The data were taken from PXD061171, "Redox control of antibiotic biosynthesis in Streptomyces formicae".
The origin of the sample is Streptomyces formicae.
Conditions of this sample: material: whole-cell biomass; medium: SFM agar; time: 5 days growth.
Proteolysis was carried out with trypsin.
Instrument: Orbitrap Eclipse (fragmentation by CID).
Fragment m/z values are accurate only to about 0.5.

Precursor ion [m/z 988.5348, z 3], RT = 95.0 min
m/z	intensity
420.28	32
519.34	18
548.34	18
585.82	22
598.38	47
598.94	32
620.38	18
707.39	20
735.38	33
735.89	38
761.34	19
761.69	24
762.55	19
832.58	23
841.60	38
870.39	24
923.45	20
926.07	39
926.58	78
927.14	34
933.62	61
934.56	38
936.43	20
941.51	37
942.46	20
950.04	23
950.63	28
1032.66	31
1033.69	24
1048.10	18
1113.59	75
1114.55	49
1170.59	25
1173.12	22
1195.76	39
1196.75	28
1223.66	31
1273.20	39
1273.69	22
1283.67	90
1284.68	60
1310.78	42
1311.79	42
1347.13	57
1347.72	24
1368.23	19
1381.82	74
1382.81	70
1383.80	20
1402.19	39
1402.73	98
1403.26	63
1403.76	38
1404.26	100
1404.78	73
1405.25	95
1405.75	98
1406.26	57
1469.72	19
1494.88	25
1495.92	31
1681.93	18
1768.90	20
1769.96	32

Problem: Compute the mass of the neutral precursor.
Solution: 2962.583 Da, the result of (m/z minus 1.00728) times 3.

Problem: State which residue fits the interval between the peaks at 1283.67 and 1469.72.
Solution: Spacing 186.05 -> tryptophan (W), residue mass 186.08.

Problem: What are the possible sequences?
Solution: (+304.21)-DVTSYAGDGLWIADYVTAGK(+304.21)PR
ID confidence: 99%
Also possible: none

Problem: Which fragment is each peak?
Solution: 1283.67 is b10, 1113.59 is b8, 1381.82 is y10, 1382.81 is y10 13C, 933.62 is y6, 1284.68 is b10 13C, 1347.13 is b20^2, 1114.55 is b8 13C, 1310.78 is y9, 1311.79 is y9 13C, 1195.76 is y8, 926.07 is y14^2, 934.56 is y6 13C, 941.51 is b6, 735.38 is b11^2, 420.28 is b1, 1032.66 is y7, 1196.75 is y8 13C, 1170.59 is b9, 1494.88 is y11, 1033.69 is y7 13C, 870.39 is b5, 761.69 is y4, 832.58 is y5, 585.82 is b9^2, 923.45 is b6-H2O, 942.46 is b6 13C, 707.39 is b4, 1768.90 is b14, 1469.72 is b11, 620.38 is b3, 519.34 is b2

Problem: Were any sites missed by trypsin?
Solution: Missed sites: 0.

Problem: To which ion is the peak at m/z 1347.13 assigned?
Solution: The peak at m/z 1347.13 is the ion b20^2, which here means the first 20 residues (DVTSYAGDGLWIADYVTAGK), charge 2+.